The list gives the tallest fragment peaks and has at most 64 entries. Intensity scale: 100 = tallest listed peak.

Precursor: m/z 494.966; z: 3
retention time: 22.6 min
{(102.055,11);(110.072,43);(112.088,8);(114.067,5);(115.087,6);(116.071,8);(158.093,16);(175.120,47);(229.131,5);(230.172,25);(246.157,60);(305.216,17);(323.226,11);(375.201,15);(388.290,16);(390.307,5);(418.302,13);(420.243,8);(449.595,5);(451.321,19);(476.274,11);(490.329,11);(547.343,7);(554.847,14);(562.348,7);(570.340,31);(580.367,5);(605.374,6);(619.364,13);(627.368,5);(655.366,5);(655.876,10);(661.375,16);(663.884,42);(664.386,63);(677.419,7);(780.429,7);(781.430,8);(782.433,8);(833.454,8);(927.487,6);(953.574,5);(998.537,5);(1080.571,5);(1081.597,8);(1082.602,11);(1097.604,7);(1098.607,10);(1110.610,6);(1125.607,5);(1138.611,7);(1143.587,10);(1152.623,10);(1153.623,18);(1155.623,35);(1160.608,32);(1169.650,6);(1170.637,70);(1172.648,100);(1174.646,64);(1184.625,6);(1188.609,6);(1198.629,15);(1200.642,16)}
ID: [TMTpro]-LEK[TMTpro]EEAR - 99%
PTMs: a TMTpro tag on the N-terminus and a TMTpro tag on K3 | Chemical formula: C52[13C]14H113N13[15N]4O20 | Calculated monoisotopic mass: 1481.8699 Da | Backbone bonds with an ion: 6 of 6 | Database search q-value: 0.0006 | From protein: cAMP-dependent protein kinase type I-alpha regulatory subunit (Prkar1a, Q9DBC7) | Species: Mus musculus | Neutral mass: 1481.876 Da | Order not fixed by the main ion series: none
Peak labels:
{(102.055,11) (imm E);(110.072,43) (?);(112.088,8) (imm R-NH3);(114.067,5) (?);(115.087,6) (?);(116.071,8) (?);(158.093,16) (y1-NH3);(175.120,47) (y1);(229.131,5) (y2-NH3);(230.172,25) (?);(246.157,60) (y2);(305.216,17) (cleaved tag);(323.226,11) (?);(375.201,15) (y3);(388.290,16) (?);(390.307,5) (a1);(418.302,13) (b1);(420.243,8) (?);(449.595,5) (?);(451.321,19) (?);(476.274,11) (?);(490.329,11) (b3^2);(547.343,7) (b2);(554.847,14) (b4^2);(562.348,7) (?);(570.340,31) (?);(580.367,5) (?);(605.374,6) (?);(619.364,13) (b5^2);(627.368,5) (?);(655.366,5) (?);(655.876,10) (?);(661.375,16) (?);(663.884,42) (?);(664.386,63) (?);(677.419,7) (?);(780.429,7) (?);(781.430,8) (?);(782.433,8) (?);(833.454,8) (?);(927.487,6) (?);(953.574,5) (?);(998.537,5) (?);(1080.571,5) (?);(1081.597,8) (?);(1082.602,11) (?);(1097.604,7) (?);(1098.607,10) (?);(1110.610,6) (?);(1125.607,5) (?);(1138.611,7) (?);(1143.587,10) (?);(1152.623,10) (?);(1153.623,18) (?);(1155.623,35) (?);(1160.608,32) (?);(1169.650,6) (?);(1170.637,70) (?);(1172.648,100) (?);(1174.646,64) (?);(1184.625,6) (?);(1188.609,6) (?);(1198.629,15) (?);(1200.642,16) (?)}

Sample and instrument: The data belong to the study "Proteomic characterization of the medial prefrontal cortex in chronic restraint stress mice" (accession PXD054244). Sample origin: Mus musculus. Sample conditions: material: medial prefrontal cortex. The enzyme used for digestion was trypsin. Mass spectrometer used: Orbitrap Fusion Lumos.